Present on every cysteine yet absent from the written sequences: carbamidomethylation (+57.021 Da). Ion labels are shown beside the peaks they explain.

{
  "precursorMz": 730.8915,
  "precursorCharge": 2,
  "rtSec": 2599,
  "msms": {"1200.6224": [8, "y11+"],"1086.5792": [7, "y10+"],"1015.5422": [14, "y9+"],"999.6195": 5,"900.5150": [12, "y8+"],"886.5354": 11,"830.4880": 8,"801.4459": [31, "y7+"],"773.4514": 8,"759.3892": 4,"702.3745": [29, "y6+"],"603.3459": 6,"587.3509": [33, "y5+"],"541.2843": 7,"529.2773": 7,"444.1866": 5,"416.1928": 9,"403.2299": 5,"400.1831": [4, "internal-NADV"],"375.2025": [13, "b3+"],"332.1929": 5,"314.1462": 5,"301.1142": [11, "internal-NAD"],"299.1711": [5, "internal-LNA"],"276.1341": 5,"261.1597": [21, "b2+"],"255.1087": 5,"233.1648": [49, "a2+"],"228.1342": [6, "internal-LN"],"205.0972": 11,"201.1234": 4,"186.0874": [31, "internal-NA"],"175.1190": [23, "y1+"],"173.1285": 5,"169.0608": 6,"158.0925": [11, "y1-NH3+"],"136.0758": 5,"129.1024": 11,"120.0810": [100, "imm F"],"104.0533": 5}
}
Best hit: FLNADVVN[+0.9840]GILER, probability 99%
Bonds covered: 8 of 12
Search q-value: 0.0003
Protein: Aspartate--tRNA ligase (aspS, B6EGJ1)
Precursor neutral mass: 1459.768 Da

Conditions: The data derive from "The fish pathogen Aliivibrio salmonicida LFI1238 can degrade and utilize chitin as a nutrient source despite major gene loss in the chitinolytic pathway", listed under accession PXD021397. Sampled organism(s): Aliivibrio salmonicida LFI1238. Recorded for this sample: strain: LFI1238; medium: minimal medium with 1% beta-chitin as sole carbon source; time: mid-exponential phase. Proteins were subjected to digestion with trypsin. The measurements used Q Exactive as the mass spectrometer and HCD for fragmentation.